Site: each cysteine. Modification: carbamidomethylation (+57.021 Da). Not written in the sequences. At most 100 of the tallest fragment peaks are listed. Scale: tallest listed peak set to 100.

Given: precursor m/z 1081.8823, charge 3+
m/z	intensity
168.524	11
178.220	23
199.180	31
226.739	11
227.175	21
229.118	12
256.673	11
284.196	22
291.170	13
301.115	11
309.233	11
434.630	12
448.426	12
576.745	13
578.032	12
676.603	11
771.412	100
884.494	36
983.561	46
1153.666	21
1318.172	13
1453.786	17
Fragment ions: a2 = 199.180 | b2 = 227.175 | int(ID) = 229.118 | b3 = 284.196 | int(EGN) = 301.115 | y7 = 771.412 | y9 = 983.561 | y11 = 1153.666 | y14 = 1453.786
Best hit: IIGIDLGTTNSCVSVMEGNEAVVIPNAEGKR
Probability: 60%
Could also be: none in contention
Measured neutral mass: 3242.625 Da

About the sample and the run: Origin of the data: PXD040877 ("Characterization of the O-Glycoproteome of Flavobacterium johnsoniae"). Species of origin: Flavobacterium johnsoniae UW101. Recorded for this sample: strain: UW101; extract: SDS-PAGE gel bands, trypsin digest. Enzyme: trypsin. Acquisition instrument: Orbitrap Fusion Lumos.